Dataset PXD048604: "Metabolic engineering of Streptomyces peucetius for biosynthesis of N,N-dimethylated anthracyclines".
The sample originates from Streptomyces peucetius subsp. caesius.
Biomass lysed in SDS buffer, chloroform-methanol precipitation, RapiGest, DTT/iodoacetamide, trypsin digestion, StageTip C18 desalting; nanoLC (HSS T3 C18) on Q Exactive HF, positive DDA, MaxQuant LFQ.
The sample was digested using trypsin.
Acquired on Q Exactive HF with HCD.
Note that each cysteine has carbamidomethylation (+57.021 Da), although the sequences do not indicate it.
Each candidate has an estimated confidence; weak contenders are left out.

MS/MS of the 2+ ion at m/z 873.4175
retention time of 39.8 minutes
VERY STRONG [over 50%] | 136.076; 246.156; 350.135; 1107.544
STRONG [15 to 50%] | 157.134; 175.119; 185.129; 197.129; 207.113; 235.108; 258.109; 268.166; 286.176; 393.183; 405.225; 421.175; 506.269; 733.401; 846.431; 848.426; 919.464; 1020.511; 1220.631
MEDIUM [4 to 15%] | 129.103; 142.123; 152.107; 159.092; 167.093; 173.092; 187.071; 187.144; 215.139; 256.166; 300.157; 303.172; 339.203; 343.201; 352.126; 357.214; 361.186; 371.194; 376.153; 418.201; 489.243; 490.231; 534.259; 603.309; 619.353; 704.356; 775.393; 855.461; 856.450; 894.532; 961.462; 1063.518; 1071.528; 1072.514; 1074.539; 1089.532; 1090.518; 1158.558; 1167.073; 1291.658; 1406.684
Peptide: PIGSMADLDAATLEDAR 0.90
Calculated monoisotopic mass: 1744.8302 Da | Precursor error: -5.6 ppm | Intensity explained: 18% | From protein: Insulinase family protein (OGH68_27895, A0ABY6ID21) | Protein positions: 174-190 | Species: Streptomyces peucetius | Precursor neutral mass: 1744.820 Da | Stretches of unproven order: P1-G3, S4-D7
Interpreted peaks: 175.119 [y1], 246.156 [y2], 268.166 [b3], 361.186 [y3], 490.231 [y4], 603.309 [y5], 704.356 [y6], 775.393 [y7], 846.431 [y8], 961.462 [y9], 1074.539 [y10]